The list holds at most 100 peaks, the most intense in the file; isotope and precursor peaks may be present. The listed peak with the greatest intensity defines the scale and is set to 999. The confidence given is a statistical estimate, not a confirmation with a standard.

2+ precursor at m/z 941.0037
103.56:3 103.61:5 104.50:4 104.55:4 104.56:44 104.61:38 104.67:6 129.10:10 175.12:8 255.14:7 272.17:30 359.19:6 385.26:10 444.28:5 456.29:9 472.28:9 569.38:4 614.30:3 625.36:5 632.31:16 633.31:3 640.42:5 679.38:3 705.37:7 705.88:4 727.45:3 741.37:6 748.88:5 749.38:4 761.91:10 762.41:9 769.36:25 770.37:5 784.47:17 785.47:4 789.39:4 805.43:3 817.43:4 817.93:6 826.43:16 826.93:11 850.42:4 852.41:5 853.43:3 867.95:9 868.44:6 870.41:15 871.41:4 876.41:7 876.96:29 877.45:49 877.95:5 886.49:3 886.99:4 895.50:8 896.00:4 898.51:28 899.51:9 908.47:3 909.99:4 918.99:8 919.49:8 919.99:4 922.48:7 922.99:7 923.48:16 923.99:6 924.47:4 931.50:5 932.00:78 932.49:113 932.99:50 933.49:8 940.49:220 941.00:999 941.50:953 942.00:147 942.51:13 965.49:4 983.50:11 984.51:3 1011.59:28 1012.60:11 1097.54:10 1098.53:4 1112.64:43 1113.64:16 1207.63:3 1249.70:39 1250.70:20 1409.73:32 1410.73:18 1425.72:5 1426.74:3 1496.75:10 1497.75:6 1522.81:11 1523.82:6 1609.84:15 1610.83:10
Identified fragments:
175.12 y1
255.14 y2-NH3
272.17 y2
359.19 b3
385.26 y3
444.28 a4
456.29 y4
472.28 b4
569.38 y5
614.30 b5-H2O
625.36 y12++
632.31 b5
633.31 b5 13C
640.42 y6
705.37 y13++
705.88 y13++ 13C
727.45 y7
741.37 a6
748.88 b14++
749.38 b14++ 13C
761.91 y14++
762.41 y14++ 13C
769.36 b6
770.37 b6 13C
784.47 y8
785.47 y8 13C
805.43 b15++
817.43 y15-H2O++
817.93 y15-NH3++
826.43 y15++
826.93 y15++ 13C
852.41 b7-H2O
867.95 y16-H2O++
868.44 y16-NH3++
870.41 b7
871.41 b7 13C
876.96 y16++
898.51 y9
899.51 y9 13C
932.00 p-H2O++
932.49 p-NH3++
932.99 p-NH3++ 13C
933.49 p-NH3++ 13C2
941.00 p++
941.50 p++ 13C
942.00 p++ 13C2
965.49 b8-H2O
983.50 b8
984.51 b8 13C
1011.59 y10
1012.60 y10 13C
1097.54 b9
1112.64 y11
1113.64 y11 13C
1249.70 y12
1250.70 y12 13C
1409.73 y13
1410.73 y13 13C
1425.72 b13
1426.74 b13 13C
1496.75 b14
1497.75 b14 13C
1522.81 y14
1523.82 y14 13C
1609.84 b15
1610.83 b15 13C
Proposed peptide: KTELC[Carbamidomethyl]HTLNGSALALPR
Estimated confidence: confident
Close rivals: n/a
PTMs: carbamidomethylation on C5
Monoisotopic mass: 1879.9938 Da
Mass error: -0.5 ppm
Share of listed intensity explained: 85%
Backbone bonds with an ion: 16 of 16
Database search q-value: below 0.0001
Precursor neutral mass: 1879.993 Da

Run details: The digesting enzyme was trypsin. Measured on Orbitrap Exploris 480 (HCD).